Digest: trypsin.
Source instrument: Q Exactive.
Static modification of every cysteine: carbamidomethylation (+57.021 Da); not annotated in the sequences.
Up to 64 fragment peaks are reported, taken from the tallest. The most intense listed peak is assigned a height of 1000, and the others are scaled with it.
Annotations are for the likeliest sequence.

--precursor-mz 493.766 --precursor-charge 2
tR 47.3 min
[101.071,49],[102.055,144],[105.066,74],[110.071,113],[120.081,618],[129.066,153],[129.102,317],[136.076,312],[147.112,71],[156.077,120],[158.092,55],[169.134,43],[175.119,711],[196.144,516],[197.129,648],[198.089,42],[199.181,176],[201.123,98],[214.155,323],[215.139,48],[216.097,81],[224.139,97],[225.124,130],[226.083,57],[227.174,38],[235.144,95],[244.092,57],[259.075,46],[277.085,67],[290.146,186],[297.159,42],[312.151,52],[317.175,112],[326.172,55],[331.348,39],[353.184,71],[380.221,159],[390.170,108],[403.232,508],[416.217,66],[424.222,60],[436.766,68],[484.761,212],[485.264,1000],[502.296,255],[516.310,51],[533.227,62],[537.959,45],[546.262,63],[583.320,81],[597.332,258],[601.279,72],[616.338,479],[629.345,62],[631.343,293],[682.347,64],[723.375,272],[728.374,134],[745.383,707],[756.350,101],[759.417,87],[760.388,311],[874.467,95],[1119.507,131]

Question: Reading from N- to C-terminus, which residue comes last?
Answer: The residue is arginine (R).

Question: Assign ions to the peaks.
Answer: 485.264 is y4-NH3, 175.119 is y1, 745.383 is y6, 403.232 is y3, 616.338 is y5, 214.155 is a2, 502.296 is y4, 484.761 is precursor-H2O++, 290.146 is y2, 102.055 is immonium E, 225.124 is b2-NH3, 224.139 is b2-H2O, 216.097 is internal-EN-CO, 353.184 is b3-H2O, 226.083 is internal-EN-H2O, 244.092 is internal-EN, 158.092 is y1-NH3, 101.071 is a1

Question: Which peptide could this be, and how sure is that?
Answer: QIENVLDR (prob. 0.99)

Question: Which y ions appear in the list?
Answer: y1, y2, y3, y4, y5 and y6.

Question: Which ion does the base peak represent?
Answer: For m/z 485.264, the assignment is y4-NH3: the last 4 residues (VLDR), charge 1+ after loss of ammonia.

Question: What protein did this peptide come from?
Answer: AT22944p (tous, Q8IHA3), residues 1109 to 1116.